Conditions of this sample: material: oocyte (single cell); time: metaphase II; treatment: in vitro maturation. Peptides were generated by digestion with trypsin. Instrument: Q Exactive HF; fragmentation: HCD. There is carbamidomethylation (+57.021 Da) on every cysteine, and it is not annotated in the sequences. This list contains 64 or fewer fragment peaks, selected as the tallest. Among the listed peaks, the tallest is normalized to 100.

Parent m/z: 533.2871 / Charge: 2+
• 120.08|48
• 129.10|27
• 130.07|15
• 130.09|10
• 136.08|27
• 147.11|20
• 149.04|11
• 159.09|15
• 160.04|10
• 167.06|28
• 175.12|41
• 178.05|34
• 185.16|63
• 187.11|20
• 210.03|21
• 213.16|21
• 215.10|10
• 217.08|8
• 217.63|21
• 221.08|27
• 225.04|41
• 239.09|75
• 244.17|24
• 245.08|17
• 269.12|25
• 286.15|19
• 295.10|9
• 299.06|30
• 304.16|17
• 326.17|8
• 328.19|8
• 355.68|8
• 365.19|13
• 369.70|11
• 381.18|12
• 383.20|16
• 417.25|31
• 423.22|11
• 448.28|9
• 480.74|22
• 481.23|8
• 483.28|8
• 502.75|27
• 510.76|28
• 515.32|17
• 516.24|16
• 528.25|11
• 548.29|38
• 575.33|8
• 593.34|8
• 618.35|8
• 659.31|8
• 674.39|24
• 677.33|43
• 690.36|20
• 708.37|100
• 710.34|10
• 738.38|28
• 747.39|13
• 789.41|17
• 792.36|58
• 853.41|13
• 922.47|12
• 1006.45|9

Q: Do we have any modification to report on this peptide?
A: Yes, oxidation on M8.

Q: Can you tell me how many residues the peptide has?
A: 9 residues long.

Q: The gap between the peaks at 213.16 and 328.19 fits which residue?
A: For a gap of 115.03, the match is aspartate (D), with residue mass 115.03.

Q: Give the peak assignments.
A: 147.11 [y1 +K]; 381.18 [y3 +SM[+15.9949]]; 528.25 [y4 +F]; 738.38 [y6 +PL]; 369.70 [y6^2]; 853.41 [y7 +D]; 213.16 [b2 +LV]; 328.19 [b3 +D]; 129.10 [y1-H2O]; 130.09 [y1-NH3]; 674.39 [y6-CH4SO]; 789.41 [y7-CH4SO]; 185.16 [a2]; 120.08 [immonium F]

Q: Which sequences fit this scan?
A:
1) LVDPLFSM[+15.9949]K: very strong, 99%

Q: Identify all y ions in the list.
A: y1, y3, y4, y6 and y7.